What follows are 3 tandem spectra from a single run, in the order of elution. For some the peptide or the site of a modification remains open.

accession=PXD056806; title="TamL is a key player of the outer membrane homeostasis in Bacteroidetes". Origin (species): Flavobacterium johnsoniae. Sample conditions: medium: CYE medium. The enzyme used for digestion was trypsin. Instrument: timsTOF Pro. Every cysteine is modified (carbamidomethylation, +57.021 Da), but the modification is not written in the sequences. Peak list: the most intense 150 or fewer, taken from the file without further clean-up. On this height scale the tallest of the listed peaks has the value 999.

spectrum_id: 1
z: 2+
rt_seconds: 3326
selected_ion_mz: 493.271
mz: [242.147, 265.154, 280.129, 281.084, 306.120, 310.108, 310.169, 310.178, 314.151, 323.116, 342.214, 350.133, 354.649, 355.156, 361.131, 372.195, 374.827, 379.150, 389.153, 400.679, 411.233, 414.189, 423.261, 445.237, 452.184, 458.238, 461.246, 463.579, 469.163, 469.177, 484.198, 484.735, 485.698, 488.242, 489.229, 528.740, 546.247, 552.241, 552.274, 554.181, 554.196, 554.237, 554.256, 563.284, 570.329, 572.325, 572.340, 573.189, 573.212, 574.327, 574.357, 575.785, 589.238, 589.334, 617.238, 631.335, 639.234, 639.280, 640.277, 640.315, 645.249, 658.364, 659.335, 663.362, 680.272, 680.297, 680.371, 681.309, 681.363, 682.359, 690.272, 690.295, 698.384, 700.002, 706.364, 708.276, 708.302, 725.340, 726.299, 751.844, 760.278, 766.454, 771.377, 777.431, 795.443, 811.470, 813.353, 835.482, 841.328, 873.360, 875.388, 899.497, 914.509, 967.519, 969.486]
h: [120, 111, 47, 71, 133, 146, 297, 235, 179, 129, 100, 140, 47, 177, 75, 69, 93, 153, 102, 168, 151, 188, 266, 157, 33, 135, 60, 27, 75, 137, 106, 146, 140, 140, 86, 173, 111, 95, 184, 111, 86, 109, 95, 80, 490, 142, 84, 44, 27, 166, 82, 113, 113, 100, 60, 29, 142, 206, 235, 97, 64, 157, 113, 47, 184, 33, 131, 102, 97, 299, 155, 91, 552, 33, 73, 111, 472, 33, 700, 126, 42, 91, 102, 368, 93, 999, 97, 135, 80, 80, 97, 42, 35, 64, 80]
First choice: SSLQFLYK - confident, 99%
Monoisotopic mass: 984.5280 Da
Backbone bonds with an ion: 5 of 7
Observed mass: 984.527 Da
Residues the ladder does not order: Y7-K8
Peak labels:
m/z 310.18: y2
m/z 423.26: y3
m/z 546.25: b5-NH3
m/z 563.28: b5
m/z 570.33: y4
m/z 658.36: b6-H2O
m/z 659.34: b6-NH3
m/z 681.36: y5-NH3
m/z 698.38: y5
m/z 811.47: y6

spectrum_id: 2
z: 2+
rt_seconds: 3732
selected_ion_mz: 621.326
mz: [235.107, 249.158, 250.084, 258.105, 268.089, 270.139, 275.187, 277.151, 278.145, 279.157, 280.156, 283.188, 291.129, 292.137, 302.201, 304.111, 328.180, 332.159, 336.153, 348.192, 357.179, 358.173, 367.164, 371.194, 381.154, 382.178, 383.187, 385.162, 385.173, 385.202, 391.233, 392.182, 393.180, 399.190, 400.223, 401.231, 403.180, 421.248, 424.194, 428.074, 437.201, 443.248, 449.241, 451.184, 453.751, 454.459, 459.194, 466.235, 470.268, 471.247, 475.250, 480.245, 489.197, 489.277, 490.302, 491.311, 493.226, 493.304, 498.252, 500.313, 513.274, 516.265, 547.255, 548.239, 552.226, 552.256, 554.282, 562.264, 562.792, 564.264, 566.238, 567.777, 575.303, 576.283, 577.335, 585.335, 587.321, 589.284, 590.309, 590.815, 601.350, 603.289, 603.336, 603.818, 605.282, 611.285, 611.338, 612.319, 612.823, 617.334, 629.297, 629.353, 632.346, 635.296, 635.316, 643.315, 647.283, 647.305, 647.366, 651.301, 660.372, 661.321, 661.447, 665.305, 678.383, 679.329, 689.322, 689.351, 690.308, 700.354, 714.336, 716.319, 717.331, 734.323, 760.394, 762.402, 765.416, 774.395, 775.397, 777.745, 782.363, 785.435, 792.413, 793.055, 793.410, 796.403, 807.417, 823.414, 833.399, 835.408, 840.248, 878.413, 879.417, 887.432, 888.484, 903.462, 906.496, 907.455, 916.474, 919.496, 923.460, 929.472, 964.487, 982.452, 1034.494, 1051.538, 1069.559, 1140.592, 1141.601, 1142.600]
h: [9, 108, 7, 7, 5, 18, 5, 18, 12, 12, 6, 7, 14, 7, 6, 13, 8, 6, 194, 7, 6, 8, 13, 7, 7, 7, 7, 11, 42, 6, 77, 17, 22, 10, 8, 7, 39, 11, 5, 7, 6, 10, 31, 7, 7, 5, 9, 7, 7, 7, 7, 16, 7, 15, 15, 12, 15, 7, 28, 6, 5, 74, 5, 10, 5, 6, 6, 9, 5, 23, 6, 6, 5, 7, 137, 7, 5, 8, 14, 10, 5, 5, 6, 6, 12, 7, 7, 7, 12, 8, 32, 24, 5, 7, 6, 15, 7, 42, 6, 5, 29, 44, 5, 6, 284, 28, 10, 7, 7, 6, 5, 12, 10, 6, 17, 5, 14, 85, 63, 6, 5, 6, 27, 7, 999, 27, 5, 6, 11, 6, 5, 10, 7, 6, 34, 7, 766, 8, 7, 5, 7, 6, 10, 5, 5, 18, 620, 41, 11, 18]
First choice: TAYIDTSVLMK - confident, 99%
Monoisotopic mass: 1240.6373 Da
Backbone bonds with an ion: 9 of 10
Protein: Periplasmic chaperone for outer membrane proteins Skp (SAMN05444388_108179, A0A1M5RKK8)
Protein's organism: Flavobacterium johnsoniae
Observed mass: 1240.637 Da
Residues the ladder does not order: M10-K11
Peak labels:
m/z 235.11: internal-AY
m/z 304.11: internal-DTS
m/z 336.15: b3
m/z 348.19: internal-AYI
m/z 391.23: y3
m/z 392.18: internal-YID
m/z 403.18: internal-DTSV
m/z 449.24: b4
m/z 453.75: y8(2+)
m/z 490.30: y4
m/z 493.23: internal-YIDT
m/z 564.26: b5
m/z 577.34: y5
m/z 612.32: precursor-H2O(2+)
m/z 647.31: b6-H2O
m/z 660.37: y6-H2O
m/z 665.31: b6
m/z 678.38: y6
m/z 734.32: b7-H2O
m/z 793.41: y7
m/z 833.40: b8-H2O
m/z 888.48: y8-H2O
m/z 906.50: y8
m/z 964.49: b9
m/z 1051.54: y9-H2O
m/z 1069.56: y9
m/z 1140.59: y10
m/z 1141.60: y10 13C

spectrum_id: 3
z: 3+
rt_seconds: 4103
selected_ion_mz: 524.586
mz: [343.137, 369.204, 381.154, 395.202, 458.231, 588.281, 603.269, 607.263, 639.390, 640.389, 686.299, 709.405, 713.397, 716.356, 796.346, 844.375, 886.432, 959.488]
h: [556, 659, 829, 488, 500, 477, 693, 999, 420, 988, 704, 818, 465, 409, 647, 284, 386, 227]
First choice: NDGWNVIGIEPSDR - possible, 60%; alternatively none of these - possible, 40%
Observed mass: 1570.736 Da
Peak labels:
m/z 603.27: y5
m/z 686.30: b6
m/z 716.36: y6